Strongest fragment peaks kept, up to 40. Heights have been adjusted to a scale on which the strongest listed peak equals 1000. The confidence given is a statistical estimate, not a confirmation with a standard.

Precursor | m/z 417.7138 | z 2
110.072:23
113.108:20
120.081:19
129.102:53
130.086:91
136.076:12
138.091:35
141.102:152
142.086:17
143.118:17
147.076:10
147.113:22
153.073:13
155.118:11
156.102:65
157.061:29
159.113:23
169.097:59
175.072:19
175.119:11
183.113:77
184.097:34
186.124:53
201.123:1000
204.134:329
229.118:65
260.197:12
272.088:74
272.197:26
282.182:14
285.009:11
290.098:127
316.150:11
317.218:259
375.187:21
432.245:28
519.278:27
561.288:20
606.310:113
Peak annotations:
a2	201.123
y5	606.310
y1-NH3	130.086
b2	229.118
y1-H2O	129.102
internal SS-H2O	157.061
y3	432.245
y4	519.278
y1	147.113
internal SS	175.072
y2	260.197
b3	316.150
internal SS-CO	147.076
Top hit: DLSSD[Carbamidomethyl]IK
Chance of being right: 0.50
Alternatives: DLSSDIK[Carbamidomethyl], probability 0.10
Neutral mass: 833.413 Da

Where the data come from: The sample under study is from Rattus norvegicus. Conditions of this sample: method: nanoLC-MS/MS, data-dependent acquisition, label-free. The protease here was trypsin.